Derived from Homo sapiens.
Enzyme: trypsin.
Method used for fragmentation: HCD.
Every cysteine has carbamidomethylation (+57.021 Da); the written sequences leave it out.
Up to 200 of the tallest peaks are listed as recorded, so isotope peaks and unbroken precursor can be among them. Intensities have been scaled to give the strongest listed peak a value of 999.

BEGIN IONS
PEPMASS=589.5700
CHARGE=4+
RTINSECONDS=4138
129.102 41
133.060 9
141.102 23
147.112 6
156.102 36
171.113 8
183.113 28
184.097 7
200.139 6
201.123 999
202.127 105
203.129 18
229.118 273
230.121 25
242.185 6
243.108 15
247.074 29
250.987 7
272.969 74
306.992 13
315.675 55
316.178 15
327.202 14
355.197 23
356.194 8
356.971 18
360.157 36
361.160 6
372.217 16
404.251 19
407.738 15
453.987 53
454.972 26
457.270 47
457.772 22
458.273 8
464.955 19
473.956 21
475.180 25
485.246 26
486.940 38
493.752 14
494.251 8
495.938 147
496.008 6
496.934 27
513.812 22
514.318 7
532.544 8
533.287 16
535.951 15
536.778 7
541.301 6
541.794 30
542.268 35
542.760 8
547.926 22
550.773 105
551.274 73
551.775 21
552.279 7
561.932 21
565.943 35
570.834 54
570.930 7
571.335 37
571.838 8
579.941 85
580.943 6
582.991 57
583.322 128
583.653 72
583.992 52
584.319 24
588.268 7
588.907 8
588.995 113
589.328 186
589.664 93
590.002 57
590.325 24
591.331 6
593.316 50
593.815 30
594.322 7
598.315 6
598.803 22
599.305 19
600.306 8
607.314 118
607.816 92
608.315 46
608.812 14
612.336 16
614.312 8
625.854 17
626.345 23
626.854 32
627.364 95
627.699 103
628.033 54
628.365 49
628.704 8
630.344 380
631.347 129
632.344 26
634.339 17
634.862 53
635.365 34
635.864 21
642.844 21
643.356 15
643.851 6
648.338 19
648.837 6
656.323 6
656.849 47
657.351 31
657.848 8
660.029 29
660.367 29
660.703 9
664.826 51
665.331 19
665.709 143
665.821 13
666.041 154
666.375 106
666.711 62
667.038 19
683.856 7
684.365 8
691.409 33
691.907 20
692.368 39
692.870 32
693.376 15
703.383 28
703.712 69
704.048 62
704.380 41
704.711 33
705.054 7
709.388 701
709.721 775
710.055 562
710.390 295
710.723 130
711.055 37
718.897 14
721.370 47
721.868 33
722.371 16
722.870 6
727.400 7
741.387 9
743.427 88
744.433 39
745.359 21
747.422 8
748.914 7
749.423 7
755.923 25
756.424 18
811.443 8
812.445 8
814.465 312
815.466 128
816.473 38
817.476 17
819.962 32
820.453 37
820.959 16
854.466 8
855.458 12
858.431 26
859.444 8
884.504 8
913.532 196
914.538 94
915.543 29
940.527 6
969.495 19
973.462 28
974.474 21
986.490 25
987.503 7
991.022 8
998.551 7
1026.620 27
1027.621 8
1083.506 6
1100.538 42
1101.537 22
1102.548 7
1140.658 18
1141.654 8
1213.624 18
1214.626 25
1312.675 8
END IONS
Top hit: DIMDLKQELQNLVAIPEKEK via the M+1 peak (confidence 0.90)
Modifications: none; Chemical formula: C103H176N26O34S; Theoretical neutral mass: 2353.2563 Da; Share of listed intensity explained: 67%; Protein's organism: Homo sapiens; Precursor neutral mass: 2354.251 Da (M+1 peak)
Assigned peaks: 147.11 y(1); 404.25 y(3); 533.29 y(4); 630.34 y(5); 315.68 y(5)++; 743.43 y(6); 372.22 y(6)++; 814.47 y(7); 407.74 y(7)++; 913.53 y(8); 457.27 y(8)++; 1026.62 y(9); 513.81 y(9)++; 1140.66 y(10); 570.83 y(10)++; 634.86 y(11)++; 691.41 y(12)++; 755.92 y(13)++; 819.96 y(14)++; 627.36 y(16)+++; 665.71 y(17)+++; 709.39 y(18)+++; 229.12 b(2); 360.16 b(3); 475.18 b(4); 973.46 b(8); 664.83 b(11)++; 721.37 b(12)++; 129.10 y(1)-H2O; 612.34 y(5)-H2O; 625.85 y(11)-H2O++; 626.35 y(11)-NH3++; 811.44 y(14)-NH3++; 598.80 b(10)-H2O++; 201.12 a(2); 171.11 VA internal; 242.19 LK internal; 243.11 QN internal; 247.07 MD internal; 327.20 NLV internal; 355.20 PEK internal; 356.19 LQN internal; 202.13 a(2) isotope; 203.13 a(2) 2nd isotope; 230.12 b(2) isotope; 316.18 y(5)++ isotope; 361.16 b(3) isotope; 457.77 y(8)++ isotope; 458.27 y(8)++ 2nd isotope; 514.32 y(9)++ isotope; 571.34 y(10)++ isotope; 571.84 y(10)++ 2nd isotope; 599.31 b(10)-H2O++ isotope; 627.70 y(16)+++ isotope; 628.03 y(16)+++ 2nd isotope; 628.37 y(16)+++ 3rd isotope; 631.35 y(5) isotope; 632.34 y(5) 2nd isotope; 635.37 y(11)++ isotope; 635.86 y(11)++ 2nd isotope; 665.33 b(11)++ isotope; 666.04 y(17)+++ isotope; 666.38 y(17)+++ 2nd isotope; 666.71 y(17)+++ 3rd isotope; 691.91 y(12)++ isotope; 709.72 y(18)+++ isotope; 710.06 y(18)+++ 2nd isotope; 710.39 y(18)+++ 3rd isotope; 721.87 b(12)++ isotope; 722.37 b(12)++ 2nd isotope; 722.87 b(12)++ 3rd isotope; 744.43 y(6) isotope; 756.42 y(13)++ isotope; 815.47 y(7) isotope; 816.47 y(7) 2nd isotope; 817.48 y(7) 3rd isotope; 914.54 y(8) isotope; 915.54 y(8) 2nd isotope; 1027.62 y(9) isotope; 1141.65 y(10) isotope